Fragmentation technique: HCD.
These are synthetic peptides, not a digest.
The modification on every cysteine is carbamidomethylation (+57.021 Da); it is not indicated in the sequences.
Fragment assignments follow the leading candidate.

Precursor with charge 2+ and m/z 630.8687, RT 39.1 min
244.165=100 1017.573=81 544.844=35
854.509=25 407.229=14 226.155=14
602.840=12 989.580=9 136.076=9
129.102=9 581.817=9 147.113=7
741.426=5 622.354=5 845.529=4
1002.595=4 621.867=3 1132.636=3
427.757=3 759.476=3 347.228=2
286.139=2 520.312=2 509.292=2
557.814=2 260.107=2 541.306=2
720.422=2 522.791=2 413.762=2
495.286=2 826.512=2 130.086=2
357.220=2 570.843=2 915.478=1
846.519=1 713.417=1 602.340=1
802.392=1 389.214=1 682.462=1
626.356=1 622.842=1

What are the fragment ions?
147.113 y1 +K, 244.165 y2 +P, 407.229 y3 +Y, 520.312 y4 +L, 720.422 y6 +SI, 544.844 y9^2+ +LVR, 286.139 b3 +GDL, 541.306 b5 +VR, 741.426 b7 +SI, 854.509 b8 +L, 427.757 b8^2+, 1017.573 b9 +Y, 509.292 b9^2+, 557.814 b10^2+ +P, 129.102 y1-H2O, 130.086 y1-NH3, 226.155 y2-H2O, 826.512 a8, 989.580 a9, 621.867 parent-H2O^2+, 622.354 parent-NH3^2+, 136.076 immonium Y

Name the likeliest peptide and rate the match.
1) GDLVRSILYPK (prob. 99%)

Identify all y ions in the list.
y1, y2, y3, y4, y6 and y9.

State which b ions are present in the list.
b3, b5, b7, b8, b9 and b10.

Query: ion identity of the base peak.
The identity of the m/z 244.165 peak is y2: the last 2 residues (PK), charge 1+.